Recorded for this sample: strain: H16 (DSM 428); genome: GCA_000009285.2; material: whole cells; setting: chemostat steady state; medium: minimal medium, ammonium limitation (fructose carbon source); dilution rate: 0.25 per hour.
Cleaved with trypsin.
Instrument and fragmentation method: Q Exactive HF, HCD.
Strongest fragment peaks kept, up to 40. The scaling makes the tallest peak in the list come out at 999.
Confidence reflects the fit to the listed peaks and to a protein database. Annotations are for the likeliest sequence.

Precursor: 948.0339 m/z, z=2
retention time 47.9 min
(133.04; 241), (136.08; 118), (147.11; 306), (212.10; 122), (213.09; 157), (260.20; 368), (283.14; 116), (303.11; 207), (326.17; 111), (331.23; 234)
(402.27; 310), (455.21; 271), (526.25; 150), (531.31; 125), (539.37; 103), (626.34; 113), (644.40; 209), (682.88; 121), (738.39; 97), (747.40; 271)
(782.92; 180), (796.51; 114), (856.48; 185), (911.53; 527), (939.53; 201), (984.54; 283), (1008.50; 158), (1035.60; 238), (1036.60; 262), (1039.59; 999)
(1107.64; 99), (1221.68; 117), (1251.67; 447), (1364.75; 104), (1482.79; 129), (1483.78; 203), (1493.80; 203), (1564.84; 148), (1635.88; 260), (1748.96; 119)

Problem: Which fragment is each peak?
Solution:
- 147.11: y1
- 213.09: internal PD
- 260.20: y2
- 326.17: internal PDI
- 331.23: y3
- 402.27: y4
- 455.21: internal PDIE
- 526.25: internal PDIEA
- 531.31: y5
- 539.37: b5
- 626.34: b13 2+
- 644.40: y6
- 682.88: b14 2+
- 738.39: b15-H2O 2+
- 747.40: b15 2+
- 782.92: b16 2+
- 796.51: b8
- 856.48: y8
- 911.53: b9
- 939.53: parent-NH3 2+
- 984.54: y10
- 1039.59: b11
- 1251.67: b13
- 1364.75: b14
- 1493.80: b15
- 1564.84: b16
- 1635.88: b17
- 1748.96: b18

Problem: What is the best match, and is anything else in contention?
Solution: RGIVIASVDGAPDIEAALK [0.99]

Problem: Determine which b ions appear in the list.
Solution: b5, b8, b9, b11, b13, b14, b15, b16, b17 and b18.